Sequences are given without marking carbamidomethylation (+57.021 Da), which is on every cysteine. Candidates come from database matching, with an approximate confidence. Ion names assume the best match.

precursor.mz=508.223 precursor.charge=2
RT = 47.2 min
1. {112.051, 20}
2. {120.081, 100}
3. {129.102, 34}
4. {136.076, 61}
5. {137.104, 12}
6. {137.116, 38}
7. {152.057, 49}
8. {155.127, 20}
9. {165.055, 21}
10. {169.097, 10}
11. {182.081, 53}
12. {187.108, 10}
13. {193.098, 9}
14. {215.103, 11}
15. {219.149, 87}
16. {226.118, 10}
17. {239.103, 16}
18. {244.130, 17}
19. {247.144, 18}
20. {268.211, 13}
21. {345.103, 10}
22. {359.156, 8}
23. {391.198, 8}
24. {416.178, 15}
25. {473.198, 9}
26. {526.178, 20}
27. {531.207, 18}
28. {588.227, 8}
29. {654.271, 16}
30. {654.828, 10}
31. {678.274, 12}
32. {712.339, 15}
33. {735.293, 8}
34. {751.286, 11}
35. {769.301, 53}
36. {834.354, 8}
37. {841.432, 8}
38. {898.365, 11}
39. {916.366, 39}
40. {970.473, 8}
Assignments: 182.081 (y1); 239.103 (y2); 526.178 (y5); 654.271 (y6); 769.301 (y7); 916.366 (y8); 247.144 (b2); 751.286 (y7-H2O); 898.365 (y8-H2O); 219.149 (a2); 244.130 (int DK); 345.103 (int DGN[Deamidated]G); 359.156 (int DKD); 391.198 (int FDK); 416.178 (int DKDG); 120.081 (immonium F); 136.076 (immonium Y)
Top hit: VFDKDGN[Deamidated]GY
Est. probability: 99%
Explained intensity: 60%; Cleavages seen: 6 of 8; Order not shown by the fragments: D5-N7

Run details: Sample source (organism): Homo sapiens. Which fragmentation method? HCD.